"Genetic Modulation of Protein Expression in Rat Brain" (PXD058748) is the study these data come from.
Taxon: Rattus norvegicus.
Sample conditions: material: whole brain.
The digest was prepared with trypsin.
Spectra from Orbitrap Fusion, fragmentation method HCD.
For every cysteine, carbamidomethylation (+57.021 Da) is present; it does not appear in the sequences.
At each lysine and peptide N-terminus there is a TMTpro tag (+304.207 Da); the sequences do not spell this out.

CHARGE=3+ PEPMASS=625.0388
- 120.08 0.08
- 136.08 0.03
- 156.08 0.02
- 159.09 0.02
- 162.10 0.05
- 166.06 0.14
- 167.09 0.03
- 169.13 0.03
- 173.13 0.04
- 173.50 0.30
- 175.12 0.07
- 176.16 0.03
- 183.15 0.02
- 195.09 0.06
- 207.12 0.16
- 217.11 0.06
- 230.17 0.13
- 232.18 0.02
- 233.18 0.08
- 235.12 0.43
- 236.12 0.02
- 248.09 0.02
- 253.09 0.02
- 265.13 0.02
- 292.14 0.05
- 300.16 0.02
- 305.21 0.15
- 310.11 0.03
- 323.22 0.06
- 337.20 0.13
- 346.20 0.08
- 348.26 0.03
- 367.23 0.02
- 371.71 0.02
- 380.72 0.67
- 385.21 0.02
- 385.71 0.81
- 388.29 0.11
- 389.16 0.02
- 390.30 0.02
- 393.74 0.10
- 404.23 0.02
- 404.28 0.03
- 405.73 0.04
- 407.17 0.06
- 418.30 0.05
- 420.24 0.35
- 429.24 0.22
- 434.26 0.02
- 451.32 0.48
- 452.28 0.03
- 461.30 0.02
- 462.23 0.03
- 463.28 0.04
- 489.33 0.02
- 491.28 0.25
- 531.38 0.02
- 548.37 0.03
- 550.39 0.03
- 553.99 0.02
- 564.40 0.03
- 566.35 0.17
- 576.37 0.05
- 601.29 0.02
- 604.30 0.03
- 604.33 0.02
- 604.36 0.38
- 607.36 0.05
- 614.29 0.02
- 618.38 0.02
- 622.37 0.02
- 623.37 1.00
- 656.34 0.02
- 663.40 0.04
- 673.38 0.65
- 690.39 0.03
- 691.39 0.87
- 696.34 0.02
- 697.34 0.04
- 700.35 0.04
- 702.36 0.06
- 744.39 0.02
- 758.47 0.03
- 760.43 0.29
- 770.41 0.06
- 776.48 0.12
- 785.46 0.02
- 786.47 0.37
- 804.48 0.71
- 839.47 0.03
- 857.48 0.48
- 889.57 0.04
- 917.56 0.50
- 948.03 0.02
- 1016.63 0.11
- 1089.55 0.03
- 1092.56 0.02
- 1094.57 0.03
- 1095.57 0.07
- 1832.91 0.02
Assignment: DALSILVPHGDK
Est. probability: 0.99
Alternative assignments: -
Modifications: only the fixed ones
Elemental formula: C72[13C]14H143N17[15N]4O24
Matched intensity: 71%
Bond coverage: 11 of 11
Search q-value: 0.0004
Residues whose order the peaks leave open: none
Ions assigned:
623.37,y3
691.39,b4
804.48,b5
380.72,y4^2
673.38,b4-H2O
917.56,b6
857.48,y5
451.32,y1
235.12,int PH
604.36,b3
786.47,b5-H2O
420.24,b1
760.43,y4
491.28,b2
429.24,y5^2
566.35,y2
207.12,int PH-CO
305.21,tag ion
776.48,a5
1016.63,b7
195.09,int HG
407.17,int PHGD
576.37,a3
292.14,int PHG
889.57,a6
463.28,a2
663.40,a4
310.11,int HGD
839.47,y5-H2O
167.09,int HG-CO
371.71,y4-H2O^2